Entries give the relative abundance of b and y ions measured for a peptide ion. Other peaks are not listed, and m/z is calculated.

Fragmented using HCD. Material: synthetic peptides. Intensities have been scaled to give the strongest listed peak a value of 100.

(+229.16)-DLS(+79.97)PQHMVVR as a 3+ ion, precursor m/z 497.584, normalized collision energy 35
175.1190, 40.0 y1
274.1874, 10.0 y2
345.1971, 25.0 b1
373.2558, 41.0 y3
433.7369, 14.0 y7^2
458.2812, 11.0 b2
494.2285, 7.0 b6^2
504.2963, 100.0 y4
559.7488, 1.0 b7^2
641.3552, 74.0 y5
769.4138, 11.0 y6
850.3909, 5.0 b5
866.4665, 2.0 y7

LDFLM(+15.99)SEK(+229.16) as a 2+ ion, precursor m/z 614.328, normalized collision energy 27
229.1183, 15.0 b2
370.1965, 20.0 y4^2
376.1867, 60.0 b3
376.2757, 36.0 y1
426.7386, 28.0 y5^2
489.2708, 13.0 b4
500.2728, 29.0 y6^2
505.3183, 27.0 y2
557.7863, 3.0 y7^2
592.3503, 100.0 y3
636.3062, 9.0 b5
723.3382, 2.0 b6
739.3857, 76.0 y4
852.4698, 14.0 y5
999.5382, 3.0 y6
1114.5652, 1.0 y7

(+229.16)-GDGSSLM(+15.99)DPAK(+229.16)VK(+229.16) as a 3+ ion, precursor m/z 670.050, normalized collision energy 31
376.2757, 3.0 y1
402.2186, 4.0 b2
416.8047, 1.0 y3^2
475.3441, 2.0 y2
500.8496, 100.0 y5^2
558.3631, 1.0 y6^2
633.3041, 1.0 b5
746.3882, 2.0 b6
767.4028, 2.0 b11^2
803.9656, 2.0 y11^2
816.9370, 1.0 b12^2
1000.6919, 1.0 y5
1008.4506, 19.0 b8

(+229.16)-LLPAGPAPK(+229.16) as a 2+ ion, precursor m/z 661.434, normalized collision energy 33
321.2128, 1.0 y4^2
343.2543, 83.0 b1
349.7236, 1.0 y5^2
376.2757, 7.0 y1
433.7685, 9.0 y7^2
456.3383, 100.0 b2
473.3285, 52.0 y2
490.3105, 10.0 y8^2
544.3656, 3.0 y3
553.3911, 2.0 b3
624.4282, 9.0 b4
641.4184, 20.0 y4
681.4497, 11.0 b5
698.4398, 24.0 y5
769.4769, 8.0 y6
849.5396, 9.0 b7
866.5297, 84.0 y7
979.6138, 10.0 y8